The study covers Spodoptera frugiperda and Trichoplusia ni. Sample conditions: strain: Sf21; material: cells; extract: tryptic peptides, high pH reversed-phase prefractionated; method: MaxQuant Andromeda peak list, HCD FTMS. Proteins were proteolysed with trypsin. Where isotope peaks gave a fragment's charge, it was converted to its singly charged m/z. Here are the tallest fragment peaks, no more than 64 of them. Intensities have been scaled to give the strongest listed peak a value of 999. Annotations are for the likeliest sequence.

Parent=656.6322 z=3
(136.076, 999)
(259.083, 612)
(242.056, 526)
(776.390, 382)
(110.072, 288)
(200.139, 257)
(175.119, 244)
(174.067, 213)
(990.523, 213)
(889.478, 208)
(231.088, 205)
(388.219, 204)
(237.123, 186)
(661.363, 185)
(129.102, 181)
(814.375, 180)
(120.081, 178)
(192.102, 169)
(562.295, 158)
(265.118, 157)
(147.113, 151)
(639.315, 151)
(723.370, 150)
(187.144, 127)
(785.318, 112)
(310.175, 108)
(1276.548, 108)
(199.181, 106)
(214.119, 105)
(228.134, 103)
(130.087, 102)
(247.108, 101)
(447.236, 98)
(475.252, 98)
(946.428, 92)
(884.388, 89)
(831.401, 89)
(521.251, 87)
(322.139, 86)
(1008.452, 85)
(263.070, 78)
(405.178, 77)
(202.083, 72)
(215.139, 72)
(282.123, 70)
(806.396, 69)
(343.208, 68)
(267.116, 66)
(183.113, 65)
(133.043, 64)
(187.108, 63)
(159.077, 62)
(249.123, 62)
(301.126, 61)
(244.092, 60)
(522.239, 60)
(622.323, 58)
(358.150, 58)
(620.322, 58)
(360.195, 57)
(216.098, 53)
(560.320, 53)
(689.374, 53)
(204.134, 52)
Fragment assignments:
y1 147.113
y2 204.134
y4 388.219
y5 475.252
y6 622.323
y7 723.370
b7 785.318
b8 884.388
y1-H2O 129.102
y1-NH3 130.087
y2-NH3 187.108
imm. H 110.072
imm. F 120.081
Proposed peptide: FQGHDEAVM(ox)DVTFSPSGK 0.90
Chemical formula: C85H126N22O30S
Error: +0.9 ppm
Share of listed intensity explained: 18%
Observed mass: 1966.875 Da